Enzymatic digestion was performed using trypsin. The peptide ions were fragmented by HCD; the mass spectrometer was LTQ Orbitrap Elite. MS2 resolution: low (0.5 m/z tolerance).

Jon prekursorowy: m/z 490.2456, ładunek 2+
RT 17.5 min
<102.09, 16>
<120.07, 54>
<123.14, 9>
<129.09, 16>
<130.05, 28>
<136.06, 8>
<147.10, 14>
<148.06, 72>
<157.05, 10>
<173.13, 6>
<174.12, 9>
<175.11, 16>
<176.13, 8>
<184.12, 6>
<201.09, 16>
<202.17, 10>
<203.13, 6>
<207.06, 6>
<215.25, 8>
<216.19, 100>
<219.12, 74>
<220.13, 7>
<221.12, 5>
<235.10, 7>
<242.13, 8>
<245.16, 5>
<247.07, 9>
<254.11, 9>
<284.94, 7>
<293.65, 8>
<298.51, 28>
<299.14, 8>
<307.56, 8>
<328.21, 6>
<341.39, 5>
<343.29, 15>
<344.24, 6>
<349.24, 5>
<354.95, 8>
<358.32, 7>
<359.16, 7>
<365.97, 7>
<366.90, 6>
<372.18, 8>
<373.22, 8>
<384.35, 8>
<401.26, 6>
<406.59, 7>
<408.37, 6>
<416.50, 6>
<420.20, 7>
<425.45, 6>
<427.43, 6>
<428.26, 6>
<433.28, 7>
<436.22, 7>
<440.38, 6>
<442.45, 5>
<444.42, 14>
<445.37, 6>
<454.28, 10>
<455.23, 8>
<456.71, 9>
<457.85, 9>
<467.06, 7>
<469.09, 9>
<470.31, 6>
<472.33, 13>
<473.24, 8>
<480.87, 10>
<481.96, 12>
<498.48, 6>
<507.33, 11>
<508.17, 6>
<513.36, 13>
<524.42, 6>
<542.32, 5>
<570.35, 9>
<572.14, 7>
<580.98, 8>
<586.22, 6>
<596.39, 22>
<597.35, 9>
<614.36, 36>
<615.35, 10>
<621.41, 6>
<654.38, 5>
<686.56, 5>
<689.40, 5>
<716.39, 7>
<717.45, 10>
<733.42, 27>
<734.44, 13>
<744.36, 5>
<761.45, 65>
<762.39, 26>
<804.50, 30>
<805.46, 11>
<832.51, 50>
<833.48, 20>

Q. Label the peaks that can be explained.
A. 148.06 y1, 219.12 y2, 384.35 b3, 513.36 b4, 614.36 b5, 761.45 b6, 832.51 b7, 130.05 y1-H2O, 201.09 y2-H2O, 744.36 b6-NH3, 129.09 a1, 733.42 a6, 596.39 y5 or b5-H2O, 120.07 F immonium, 615.35 b5 13C, 762.39 b6 13C, 833.48 b7 13C

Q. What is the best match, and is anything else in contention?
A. RINETFAE
Conf.: 0.95
Runners-up: none

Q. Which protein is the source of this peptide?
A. Aminotransferase class V (Ccel_1684, B8I2P2, Ruminiclostridium cellulolyticum), residues 277 to 284.

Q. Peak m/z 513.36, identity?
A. m/z 513.36 is b4: the first 4 residues (RINE), charge 1+.

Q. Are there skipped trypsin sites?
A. Missed after R1; count 1.